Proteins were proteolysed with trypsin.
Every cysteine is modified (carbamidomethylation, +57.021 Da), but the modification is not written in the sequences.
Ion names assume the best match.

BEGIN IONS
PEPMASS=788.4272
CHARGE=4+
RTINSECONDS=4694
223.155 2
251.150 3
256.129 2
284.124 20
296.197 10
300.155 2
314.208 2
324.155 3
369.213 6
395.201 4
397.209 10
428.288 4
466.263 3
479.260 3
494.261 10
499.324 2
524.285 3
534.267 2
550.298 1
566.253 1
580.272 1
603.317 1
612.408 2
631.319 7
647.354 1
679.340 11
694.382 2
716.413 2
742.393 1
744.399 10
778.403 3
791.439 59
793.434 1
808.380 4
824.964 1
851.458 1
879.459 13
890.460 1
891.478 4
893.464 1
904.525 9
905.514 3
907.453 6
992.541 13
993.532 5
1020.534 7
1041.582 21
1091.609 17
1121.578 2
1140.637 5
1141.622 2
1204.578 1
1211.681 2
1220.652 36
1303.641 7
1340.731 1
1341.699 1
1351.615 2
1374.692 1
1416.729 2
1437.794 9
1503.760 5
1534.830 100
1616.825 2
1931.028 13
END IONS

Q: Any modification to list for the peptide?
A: The answer is no.

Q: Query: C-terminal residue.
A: R, arginine.

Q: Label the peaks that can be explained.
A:
  223.155 internal HI-CO
  251.150 internal HI
  284.124 internal EPG
  296.197 b3-H2O
  300.155 internal VEA
  314.208 b3
  324.155 internal PPE
  397.209 internal PGEI
  479.260 internal EHIV
  494.261 internal PGEIP
  524.285 y4
  534.267 internal PEAVH
  631.319 internal PPEAVH
  647.354 internal PEAVHL
  694.382 y6
  742.393 b7
  791.439 y7
  851.458 a8
  879.459 b8
  904.525 y8
  992.541 b9
  1041.582 y9
  1091.609 b10
  1140.637 y10
  1211.681 y11
  1220.652 b11
  1340.731 y12
  1437.794 y13
  1503.760 b14
  1534.830 y14
  1616.825 b15
  1931.028 y18

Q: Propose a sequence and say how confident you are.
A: VTIVEAEHIVEPGEIPPEAVHLPGIYVSR
Match confidence: secure

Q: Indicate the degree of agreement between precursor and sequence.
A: Taking 788.4263 as the calculated m/z, the error equals +1.1 ppm.

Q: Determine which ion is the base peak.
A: The identity of the m/z 1534.830 peak is y14: the last 14 residues (PPEAVHLPGIYVSR), charge 1+.